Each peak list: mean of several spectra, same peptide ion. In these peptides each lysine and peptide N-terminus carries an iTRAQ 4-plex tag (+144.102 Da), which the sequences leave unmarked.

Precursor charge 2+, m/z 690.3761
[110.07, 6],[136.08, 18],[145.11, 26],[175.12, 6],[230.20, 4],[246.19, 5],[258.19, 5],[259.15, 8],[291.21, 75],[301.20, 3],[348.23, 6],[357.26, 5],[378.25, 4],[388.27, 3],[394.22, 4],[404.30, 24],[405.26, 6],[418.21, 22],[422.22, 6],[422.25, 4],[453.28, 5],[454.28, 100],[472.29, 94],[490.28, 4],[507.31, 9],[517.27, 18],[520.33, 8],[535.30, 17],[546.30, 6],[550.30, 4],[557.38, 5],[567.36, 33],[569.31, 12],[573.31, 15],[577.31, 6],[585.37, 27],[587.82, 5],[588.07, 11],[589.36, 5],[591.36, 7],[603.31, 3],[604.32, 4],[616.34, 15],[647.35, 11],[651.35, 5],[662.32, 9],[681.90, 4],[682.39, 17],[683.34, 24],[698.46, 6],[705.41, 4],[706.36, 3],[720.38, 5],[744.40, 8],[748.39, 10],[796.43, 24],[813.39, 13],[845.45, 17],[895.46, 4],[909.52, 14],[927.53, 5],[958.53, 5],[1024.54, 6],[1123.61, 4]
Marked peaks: 291.21 [y1] | 404.30 [y2] | 567.36 [y3] | 682.39 [y4] | 845.45 [y5] | 958.53 [y6] | 259.15 [b1] | 422.22 [b2] | 535.30 [b3] | 813.39 [b5] | 394.22 [a2] | 507.31 [a3] | 136.08 [immonium Y] | 145.11 [intact tag]
Match: NYLYDYLK
Confidence: 0.99
Modifications: only the fixed ones; Elemental formula: C61[13C]6H98N12[15N]2O17; Calculated mass: 1378.7376 Da; Explained intensity: 32%; Bonds covered: 7 of 7; Stretches of unproven order: none

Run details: Sample: Plasmodium falciparum. Fragmentation by HCD.